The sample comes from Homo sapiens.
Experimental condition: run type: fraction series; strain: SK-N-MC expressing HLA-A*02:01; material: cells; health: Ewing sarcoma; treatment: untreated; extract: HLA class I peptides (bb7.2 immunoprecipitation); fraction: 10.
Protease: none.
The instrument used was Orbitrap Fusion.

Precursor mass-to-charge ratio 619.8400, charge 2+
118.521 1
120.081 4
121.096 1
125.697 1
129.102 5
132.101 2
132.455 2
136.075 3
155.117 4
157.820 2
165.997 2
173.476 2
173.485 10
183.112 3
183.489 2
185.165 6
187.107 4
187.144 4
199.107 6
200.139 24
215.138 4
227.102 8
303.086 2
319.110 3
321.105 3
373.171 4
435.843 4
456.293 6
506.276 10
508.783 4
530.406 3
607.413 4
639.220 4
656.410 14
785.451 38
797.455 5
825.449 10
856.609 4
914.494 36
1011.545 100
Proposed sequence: NLPEESLLRPA
Confidence in the match: almost certain
PTMs: none; Elemental formula: C54H91N15O18; Calculated mass: 1237.6667 Da; Mass error: -1.0 ppm; Intensity explained: 69%; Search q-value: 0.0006; Taxon: Homo sapiens; Observed mass: 1237.665 Da; Stretches of unproven order: N1-L2, S6-L7, L8-R9, P10-A11
Peak annotations:
mz,ion
187.107,y2
199.107,internal PE-CO
200.139,a2
227.102,internal PE
456.293,y4
506.276,y9 2+
656.410,y6
785.451,y7
914.494,y8
1011.545,y9